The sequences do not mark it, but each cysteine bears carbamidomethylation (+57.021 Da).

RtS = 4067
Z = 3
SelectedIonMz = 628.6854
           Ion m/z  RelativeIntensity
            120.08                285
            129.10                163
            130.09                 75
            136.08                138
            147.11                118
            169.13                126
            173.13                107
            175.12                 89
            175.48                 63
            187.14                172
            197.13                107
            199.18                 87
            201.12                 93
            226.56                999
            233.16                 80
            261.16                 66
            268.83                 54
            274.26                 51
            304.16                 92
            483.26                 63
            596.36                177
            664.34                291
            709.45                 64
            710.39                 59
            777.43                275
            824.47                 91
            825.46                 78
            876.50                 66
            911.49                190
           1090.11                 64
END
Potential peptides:
1) RPSAAILDSPVIGMTSIR	near certain
Formula: C81H142N24O25S
Theoretical neutral mass: 1883.0299 Da
Precursor error: +2.4 ppm
Explained intensity: 32%
Bonds covered: 10 of 17
Protein: NAD binding dehydrogenase (FOMPIDRAFT_1021223, S8ETQ8)
Observed mass: 1883.034 Da
Stretches of unproven order: R1-A5, M14-I17
Fragment matches: 664.34 [y6], 777.43 [y7], 911.49 [b9], 596.36 [b6], 304.16 [y5^2], 824.47 [b8], 175.12 [y1], 876.50 [y8], 709.45 [b7], 483.26 [b5]

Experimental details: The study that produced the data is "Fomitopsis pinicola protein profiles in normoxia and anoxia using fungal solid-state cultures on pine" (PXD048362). This one is from Fomitopsis pinicola. Enzyme: trypsin. Tandem mass spectra were obtained on Orbitrap Exploris 480.